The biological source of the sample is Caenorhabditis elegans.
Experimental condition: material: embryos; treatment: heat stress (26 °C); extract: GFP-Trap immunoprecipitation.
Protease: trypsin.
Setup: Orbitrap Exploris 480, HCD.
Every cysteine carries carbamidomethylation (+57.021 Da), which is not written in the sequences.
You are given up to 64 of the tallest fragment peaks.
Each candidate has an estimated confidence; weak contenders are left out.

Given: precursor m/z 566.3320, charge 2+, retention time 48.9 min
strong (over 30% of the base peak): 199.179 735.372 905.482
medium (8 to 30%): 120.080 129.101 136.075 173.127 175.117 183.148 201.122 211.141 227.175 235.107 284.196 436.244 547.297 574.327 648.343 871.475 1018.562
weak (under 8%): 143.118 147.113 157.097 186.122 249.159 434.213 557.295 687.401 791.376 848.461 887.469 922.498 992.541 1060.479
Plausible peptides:
  ILGLSTLVCR (confidence 99%)
Modifications: only the fixed ones
Formula: C49H90N14O14S
Calculated monoisotopic mass: 1130.6482 Da
Precursor error: +1.1 ppm
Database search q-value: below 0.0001
Species: Caenorhabditis elegans
Fragment assignments: [(173.127, "internal LS-CO"), (175.117, "y1"), (199.179, "a2"), (201.122, "internal LS"), (227.175, "b2"), (284.196, "b3"), (434.213, "y3"), (547.297, "y4"), (648.343, "y5"), (735.372, "y6"), (848.461, "y7"), (887.469, "y8-H2O"), (905.482, "y8"), (1018.562, "y9")]